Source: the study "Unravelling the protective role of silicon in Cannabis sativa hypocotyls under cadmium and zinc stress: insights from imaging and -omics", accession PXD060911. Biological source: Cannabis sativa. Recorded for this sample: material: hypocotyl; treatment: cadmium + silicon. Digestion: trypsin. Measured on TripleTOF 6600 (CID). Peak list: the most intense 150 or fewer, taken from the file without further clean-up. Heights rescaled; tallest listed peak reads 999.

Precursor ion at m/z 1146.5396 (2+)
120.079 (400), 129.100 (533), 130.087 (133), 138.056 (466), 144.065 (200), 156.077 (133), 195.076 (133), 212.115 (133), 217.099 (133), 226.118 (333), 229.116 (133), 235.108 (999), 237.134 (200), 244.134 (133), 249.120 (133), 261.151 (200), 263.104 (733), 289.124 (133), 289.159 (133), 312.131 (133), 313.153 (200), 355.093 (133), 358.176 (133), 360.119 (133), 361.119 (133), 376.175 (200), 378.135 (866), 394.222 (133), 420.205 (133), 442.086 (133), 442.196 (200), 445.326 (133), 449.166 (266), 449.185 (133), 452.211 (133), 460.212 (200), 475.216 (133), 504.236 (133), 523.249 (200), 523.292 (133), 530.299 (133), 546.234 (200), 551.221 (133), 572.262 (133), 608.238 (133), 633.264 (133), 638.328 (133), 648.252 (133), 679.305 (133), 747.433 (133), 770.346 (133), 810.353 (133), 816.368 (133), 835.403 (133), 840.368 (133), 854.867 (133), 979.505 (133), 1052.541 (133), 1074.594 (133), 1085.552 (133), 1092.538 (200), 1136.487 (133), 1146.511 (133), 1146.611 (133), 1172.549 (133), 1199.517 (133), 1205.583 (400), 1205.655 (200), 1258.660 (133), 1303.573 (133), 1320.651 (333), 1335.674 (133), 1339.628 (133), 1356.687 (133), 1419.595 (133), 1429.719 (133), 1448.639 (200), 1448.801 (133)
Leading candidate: DFDAFTFQDLRTPNTFDNK, 99%
Modified residues: none
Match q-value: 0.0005
Precursor neutral mass: 2291.065 Da
Residues whose order the peaks leave open: D1-F2, F5-Q8, D9-L10, R11-T12, P13-T15, N18-K19
Fragment annotation: 235.11 a2, 378.14 b3, 263.10 b2, 129.10 y1-H2O, 120.08 immonium F, 1320.65 y11, 449.17 b4, 261.15 y2, 313.15 int TPN, 376.18 y3, 523.25 y4, 1092.54 y9, 130.09 y1-NH3, 244.13 y2-NH3, 358.18 y3-H2O, 360.12 b3-H2O, 835.40 y7